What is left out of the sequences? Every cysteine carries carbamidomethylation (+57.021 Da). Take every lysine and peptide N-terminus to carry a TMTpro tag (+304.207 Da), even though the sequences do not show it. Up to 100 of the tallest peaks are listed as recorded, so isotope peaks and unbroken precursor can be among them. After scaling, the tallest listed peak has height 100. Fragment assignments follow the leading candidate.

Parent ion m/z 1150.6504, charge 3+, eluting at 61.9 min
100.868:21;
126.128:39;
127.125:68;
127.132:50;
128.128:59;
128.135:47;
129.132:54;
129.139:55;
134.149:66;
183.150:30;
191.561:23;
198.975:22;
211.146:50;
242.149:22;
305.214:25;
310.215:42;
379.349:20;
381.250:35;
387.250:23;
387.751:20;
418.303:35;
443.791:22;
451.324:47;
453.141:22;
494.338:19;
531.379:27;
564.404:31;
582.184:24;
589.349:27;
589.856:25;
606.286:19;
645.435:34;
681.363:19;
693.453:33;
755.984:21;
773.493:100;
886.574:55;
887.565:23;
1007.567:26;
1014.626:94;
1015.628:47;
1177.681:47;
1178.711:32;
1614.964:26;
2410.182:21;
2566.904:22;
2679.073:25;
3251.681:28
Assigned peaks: y1 451.32, y2 564.40, y3 693.45, y6 1007.57, b1 418.30, b2 531.38, b3 645.44, b4 773.49, b5 886.57, b6 1014.63, b7 1177.68, internal-IP-28 183.15, internal-IP 211.15, internal-QL 242.15, internal-PLV 310.22, internal-GIPL 381.25, internal-PLVAI 494.34, tag ion 305.21, tag reporter 126.13, tag reporter 127.13, tag reporter 127.13, tag reporter 128.13, tag reporter 128.14, tag reporter 129.13, tag reporter 129.14, tag reporter 134.15, b6+i 1015.63
Potential peptides:
- LLNQLQYCEEAGIPLVAIIGEQELK (90%)
PTMs: only the fixed ones
Chemical formula: C143[13C]14H259N33[15N]4O46S
Calculated monoisotopic mass: 3448.9137 Da
Mass error: +4.5 ppm
Intensity explained: 72%
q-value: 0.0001
Protein: Histidine--tRNA ligase, cytoplasmic (Hars1, Q61035)
Taxon: Mus musculus
Residues the ladder does not order: C8-I19, G20-Q22

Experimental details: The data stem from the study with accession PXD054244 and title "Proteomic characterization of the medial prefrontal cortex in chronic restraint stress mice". The specimen is from Mus musculus. Sample details: material: medial prefrontal cortex. Digested with trypsin. Instrument of acquisition: Orbitrap Fusion Lumos.